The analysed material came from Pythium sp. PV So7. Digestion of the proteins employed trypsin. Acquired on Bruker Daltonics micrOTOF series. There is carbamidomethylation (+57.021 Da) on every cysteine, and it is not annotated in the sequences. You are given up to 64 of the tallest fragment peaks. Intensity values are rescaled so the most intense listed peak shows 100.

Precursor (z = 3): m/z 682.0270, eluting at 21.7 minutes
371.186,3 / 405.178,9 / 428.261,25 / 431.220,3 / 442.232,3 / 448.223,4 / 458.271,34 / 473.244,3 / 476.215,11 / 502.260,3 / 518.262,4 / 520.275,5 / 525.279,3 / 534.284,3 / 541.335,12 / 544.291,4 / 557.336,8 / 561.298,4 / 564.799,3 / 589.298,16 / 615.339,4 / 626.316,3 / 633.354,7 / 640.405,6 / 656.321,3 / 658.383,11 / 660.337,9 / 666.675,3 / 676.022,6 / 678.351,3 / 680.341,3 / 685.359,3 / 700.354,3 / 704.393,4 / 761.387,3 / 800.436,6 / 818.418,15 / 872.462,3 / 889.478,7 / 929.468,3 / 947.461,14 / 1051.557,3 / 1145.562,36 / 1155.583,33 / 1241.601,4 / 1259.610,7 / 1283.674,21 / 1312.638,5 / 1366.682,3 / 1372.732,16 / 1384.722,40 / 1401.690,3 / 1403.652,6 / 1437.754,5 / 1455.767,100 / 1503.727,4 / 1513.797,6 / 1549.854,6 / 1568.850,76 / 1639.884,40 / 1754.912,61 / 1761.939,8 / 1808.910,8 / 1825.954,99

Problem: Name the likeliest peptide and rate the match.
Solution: AFADALATKPEECVIPVGR (confident)

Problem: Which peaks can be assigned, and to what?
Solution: 405.178 b4, 428.261 y4, 476.215 b5, 589.298 b6, 640.405 y6, 660.337 b7, 676.022 p-H2O+++, 761.387 b8, 800.436 y7, 872.462 b9-NH3, 889.478 b9, 1155.583 y10, 1283.674 y11, 1384.722 y12, 1437.754 y13-H2O, 1455.767 y13, 1503.727 b14, 1568.850 y14, 1639.884 y15, 1754.912 y16, 1808.910 y17-NH3, 1825.954 y17